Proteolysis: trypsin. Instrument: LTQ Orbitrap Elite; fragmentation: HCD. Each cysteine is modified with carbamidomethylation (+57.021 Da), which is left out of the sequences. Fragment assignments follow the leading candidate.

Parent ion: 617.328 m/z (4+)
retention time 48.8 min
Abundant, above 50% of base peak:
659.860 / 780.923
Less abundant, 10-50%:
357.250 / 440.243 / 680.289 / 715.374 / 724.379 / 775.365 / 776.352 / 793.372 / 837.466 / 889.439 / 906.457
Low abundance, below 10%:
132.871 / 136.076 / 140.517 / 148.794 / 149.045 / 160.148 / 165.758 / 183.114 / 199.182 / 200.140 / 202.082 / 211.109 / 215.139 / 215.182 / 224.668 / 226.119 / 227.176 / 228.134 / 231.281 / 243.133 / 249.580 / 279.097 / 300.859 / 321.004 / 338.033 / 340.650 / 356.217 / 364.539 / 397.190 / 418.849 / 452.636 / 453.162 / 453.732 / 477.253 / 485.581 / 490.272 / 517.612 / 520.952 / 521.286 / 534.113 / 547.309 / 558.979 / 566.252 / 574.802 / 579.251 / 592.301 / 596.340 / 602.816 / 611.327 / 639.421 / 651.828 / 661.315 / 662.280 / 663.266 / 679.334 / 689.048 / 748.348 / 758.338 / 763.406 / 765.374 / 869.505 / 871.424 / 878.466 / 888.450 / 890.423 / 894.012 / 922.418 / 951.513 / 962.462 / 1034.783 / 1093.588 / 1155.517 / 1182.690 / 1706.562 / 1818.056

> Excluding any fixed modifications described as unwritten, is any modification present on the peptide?
No, none to report.

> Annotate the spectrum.
357.250: y3 | 639.421: y6 | 869.505: y8 | 1093.588: y10 | 547.309: y10++ | 611.327: y11++ | 659.860: y12++ | 440.243: y12+++ | 724.379: y13++ | 780.923: y14++ | 520.952: y14+++ | 837.466: y15++ | 894.012: y16++ | 596.340: y16+++ | 951.513: y17++ | 228.134: b2 | 680.289: b6 | 793.372: b7 | 906.457: b8 | 602.816: y11-NH3++ | 715.374: y13-H2O++ | 211.109: b2-NH3 | 662.280: b6-H2O | 663.266: b6-NH3 | 775.365: b7-H2O | 776.352: b7-NH3 | 888.450: b8-H2O | 889.439: b8-NH3 | 200.140: a2 | 765.374: a7 | 878.466: a8 | 199.182: LL-CO internal | 202.082: NS internal | 215.139: IE-CO internal | 226.119: PQ internal | 227.176: LL internal | 243.133: IE internal | 279.097: YD internal | 356.217: LIE internal | 453.162: SSYD internal | 579.251: PQSHE internal | 136.076: immonium Y | 521.286: y14+++ isotope

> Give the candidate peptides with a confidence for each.
LNSSYDLLIEPQSHETPGKPLK, 0.99

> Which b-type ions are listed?
b2, b6, b7 and b8.

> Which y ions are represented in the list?
y3, y6, y8, y10, y11, y12, y13, y14, y15, y16 and y17.

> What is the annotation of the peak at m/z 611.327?
m/z 611.327 is assigned as y11++, that is, the last 11 residues (QSHETPGKPLK), charge 2+.

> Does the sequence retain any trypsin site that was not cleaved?
No missed cleavages.